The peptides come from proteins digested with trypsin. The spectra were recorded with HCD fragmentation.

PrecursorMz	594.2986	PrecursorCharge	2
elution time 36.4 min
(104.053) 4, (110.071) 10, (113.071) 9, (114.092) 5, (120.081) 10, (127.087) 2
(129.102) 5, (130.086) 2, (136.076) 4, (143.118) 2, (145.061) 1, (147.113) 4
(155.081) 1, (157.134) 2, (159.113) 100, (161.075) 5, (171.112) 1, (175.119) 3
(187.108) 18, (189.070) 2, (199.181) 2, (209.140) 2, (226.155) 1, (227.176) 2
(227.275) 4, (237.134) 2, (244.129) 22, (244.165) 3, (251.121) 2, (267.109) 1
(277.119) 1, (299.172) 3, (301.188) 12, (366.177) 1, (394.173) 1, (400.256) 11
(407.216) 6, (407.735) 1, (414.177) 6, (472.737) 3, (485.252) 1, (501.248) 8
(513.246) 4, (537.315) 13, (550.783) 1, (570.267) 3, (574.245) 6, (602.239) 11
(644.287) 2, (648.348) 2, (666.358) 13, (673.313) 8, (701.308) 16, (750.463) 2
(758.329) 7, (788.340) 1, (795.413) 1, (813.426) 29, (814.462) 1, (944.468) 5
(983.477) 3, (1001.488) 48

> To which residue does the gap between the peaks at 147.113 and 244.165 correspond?
That is a gap of 97.052, so it matches proline (P) (residue mass 97.053).

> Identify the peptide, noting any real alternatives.
SVGMFEHVGPK [confident]

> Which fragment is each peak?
{"104.053": "immonium M", "110.071": "immonium H", "120.081": "immonium F", "127.087": "int. GP-CO", "129.102": "y_1-H2O", "130.086": "y_1-NH3", "147.113": "y_1", "155.081": "int. GP", "159.113": "a_2", "161.075": "int. GM-CO", "187.108": "b_2", "189.070": "int. GM", "209.140": "int. HV-CO", "226.155": "y_2-H2O", "237.134": "int. HV", "244.129": "b_3", "244.165": "y_2", "267.109": "int. EH", "277.119": "int. FE", "301.188": "y_3", "366.177": "int. EHV", "400.256": "y_4", "407.216": "y_7^2", "414.177": "int. FEH", "472.737": "y_8^2", "501.248": "y_9^2", "513.246": "int. FEHV", "537.315": "y_5", "550.783": "y_10^2", "648.348": "y_6-H2O", "666.358": "y_6", "788.340": "b_7", "795.413": "y_7-H2O", "813.426": "y_7", "944.468": "y_8", "983.477": "y_9-H2O", "1001.488": "y_9"}